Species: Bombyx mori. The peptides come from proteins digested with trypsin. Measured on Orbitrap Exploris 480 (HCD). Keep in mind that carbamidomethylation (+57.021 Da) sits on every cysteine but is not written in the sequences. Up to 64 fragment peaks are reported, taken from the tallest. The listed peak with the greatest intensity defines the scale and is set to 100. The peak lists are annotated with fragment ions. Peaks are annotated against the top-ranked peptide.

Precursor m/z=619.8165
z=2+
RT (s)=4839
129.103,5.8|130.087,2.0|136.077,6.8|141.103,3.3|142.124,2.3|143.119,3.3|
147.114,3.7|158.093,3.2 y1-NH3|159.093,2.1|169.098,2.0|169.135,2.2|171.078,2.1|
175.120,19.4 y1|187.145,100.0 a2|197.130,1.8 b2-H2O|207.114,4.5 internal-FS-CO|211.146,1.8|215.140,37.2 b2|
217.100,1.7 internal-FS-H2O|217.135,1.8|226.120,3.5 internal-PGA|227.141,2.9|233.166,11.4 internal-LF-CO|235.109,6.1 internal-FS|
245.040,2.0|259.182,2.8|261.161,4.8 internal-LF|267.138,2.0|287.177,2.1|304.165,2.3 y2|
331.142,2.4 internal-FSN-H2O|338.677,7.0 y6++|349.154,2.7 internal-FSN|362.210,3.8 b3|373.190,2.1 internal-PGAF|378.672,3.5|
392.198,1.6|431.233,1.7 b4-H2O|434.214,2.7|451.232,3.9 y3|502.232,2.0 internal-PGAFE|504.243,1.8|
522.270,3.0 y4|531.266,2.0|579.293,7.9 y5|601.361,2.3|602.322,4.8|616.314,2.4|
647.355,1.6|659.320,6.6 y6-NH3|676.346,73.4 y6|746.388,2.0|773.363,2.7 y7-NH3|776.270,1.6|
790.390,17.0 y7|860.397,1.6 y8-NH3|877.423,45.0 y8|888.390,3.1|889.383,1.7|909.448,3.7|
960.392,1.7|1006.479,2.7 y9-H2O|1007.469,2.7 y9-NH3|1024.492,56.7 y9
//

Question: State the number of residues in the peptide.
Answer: Number of residues: 11.

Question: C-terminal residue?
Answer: R, that is, arginine.

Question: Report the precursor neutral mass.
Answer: The neutral mass is 1237.618 Da, from (m/z − 1.00728) × 2.

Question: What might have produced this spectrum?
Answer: TLFSNPGAFER, probability 0.99